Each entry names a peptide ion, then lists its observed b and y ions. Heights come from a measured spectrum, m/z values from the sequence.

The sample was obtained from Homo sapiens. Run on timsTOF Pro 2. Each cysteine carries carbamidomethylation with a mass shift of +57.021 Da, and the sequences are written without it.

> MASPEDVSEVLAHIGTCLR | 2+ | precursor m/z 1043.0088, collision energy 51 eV
387.170	55	b4
448.234	93	y3
516.212	63	b5
606.303	88	y5
631.239	70	b6
719.387	60	y6
730.308	100	b7
817.340	63	b8
856.446	43	y7
927.483	72	y8
946.382	44	b9
1040.567	49	y9
1045.451	78	b10
1139.635	42	y10
1158.535	51	b11
1268.678	31	y11
1355.710	62	y12
1454.778	74	y13

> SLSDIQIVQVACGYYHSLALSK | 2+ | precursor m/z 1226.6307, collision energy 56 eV
347.229	86	y3
418.266	100	y4
618.382	48	y6
644.325	63	b6
755.441	98	y7
757.409	67	b7
856.477	64	b8
984.536	72	b9
1083.604	47	b10
1138.589	37	y10
1154.642	94	b11
1298.620	11	y11
1369.657	67	y12
1468.725	19	y13
1596.784	56	y14

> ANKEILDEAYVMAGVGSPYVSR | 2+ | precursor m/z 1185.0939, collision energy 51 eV
443.225	44	b4
556.309	27	b5
621.336	100	y5
669.393	68	b6
708.367	60	y6
765.389	33	y7
784.420	34	b7
864.457	42	y8
913.463	27	b8
921.479	20	y9
984.500	46	b9
992.516	49	y10
1123.556	51	y11
1147.563	44	b10
1222.625	52	y12
1246.631	31	b11
1585.768	11	y15

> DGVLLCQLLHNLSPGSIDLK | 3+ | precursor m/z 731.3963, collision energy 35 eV
260.197	24	y2
272.124	72	b3
365.211	73	y7++
375.224	56	y3
385.208	63	b4
498.292	46	b5
575.308	73	b10++
575.340	4	y5
590.820	34	y11++
632.329	54	b11++
632.361	33	y6
647.362	48	y12++
688.871	52	b12++
703.904	27	y13++
729.414	92	y7
732.387	57	b13++
767.933	43	y14++
786.381	4	b7
816.446	48	y8
847.948	100	y15++
899.466	26	b8
904.490	60	y16++
929.530	10	y9
961.032	92	y17++
966.996	52	b18++
1010.567	31	y18++
1012.550	24	b9
1043.573	22	y10
1149.609	19	b10
1180.632	19	y11
1263.651	9	b11
1293.716	10	y12
1463.767	23	b13

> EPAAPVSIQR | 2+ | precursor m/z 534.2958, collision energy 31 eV
503.294	18	y4
602.362	7	y5
699.415	100	y6
770.452	10	y7
841.489	14	y8